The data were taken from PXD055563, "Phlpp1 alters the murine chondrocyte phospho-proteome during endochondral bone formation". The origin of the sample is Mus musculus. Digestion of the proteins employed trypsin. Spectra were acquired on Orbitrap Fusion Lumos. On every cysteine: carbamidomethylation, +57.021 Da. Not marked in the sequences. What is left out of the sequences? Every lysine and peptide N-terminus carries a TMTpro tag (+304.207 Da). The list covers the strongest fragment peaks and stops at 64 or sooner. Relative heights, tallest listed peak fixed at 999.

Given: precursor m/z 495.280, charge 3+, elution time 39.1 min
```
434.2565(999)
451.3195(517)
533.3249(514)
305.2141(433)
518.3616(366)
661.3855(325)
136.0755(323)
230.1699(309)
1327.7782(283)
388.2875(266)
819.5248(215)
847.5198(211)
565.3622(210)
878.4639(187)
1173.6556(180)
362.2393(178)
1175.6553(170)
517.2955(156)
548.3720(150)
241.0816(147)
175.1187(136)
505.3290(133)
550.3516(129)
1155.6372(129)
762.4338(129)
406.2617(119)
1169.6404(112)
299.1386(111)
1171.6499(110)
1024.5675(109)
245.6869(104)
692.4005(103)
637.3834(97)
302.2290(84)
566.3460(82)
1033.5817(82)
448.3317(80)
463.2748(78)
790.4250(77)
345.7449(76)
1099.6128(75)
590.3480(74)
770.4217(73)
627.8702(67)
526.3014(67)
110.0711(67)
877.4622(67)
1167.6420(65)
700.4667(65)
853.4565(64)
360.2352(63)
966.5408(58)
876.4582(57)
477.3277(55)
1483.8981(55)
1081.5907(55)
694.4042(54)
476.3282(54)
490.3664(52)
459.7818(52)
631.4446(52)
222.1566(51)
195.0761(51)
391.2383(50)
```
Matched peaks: 451.32 y1; 565.36 y2; 694.40 y3; 434.26 b1; 533.32 b2; 661.39 b3; 790.43 b4; 406.26 a1; 505.33 a2; 762.43 a4; 305.21 intact tag
Candidates:
* EVQEENK, 0.99
Modifications: only the fixed ones; Calculated monoisotopic mass: 1482.8175 Da; Matched intensity: 36%; Cleavages seen: 6 of 6; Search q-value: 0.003; Neutral mass: 1482.818 Da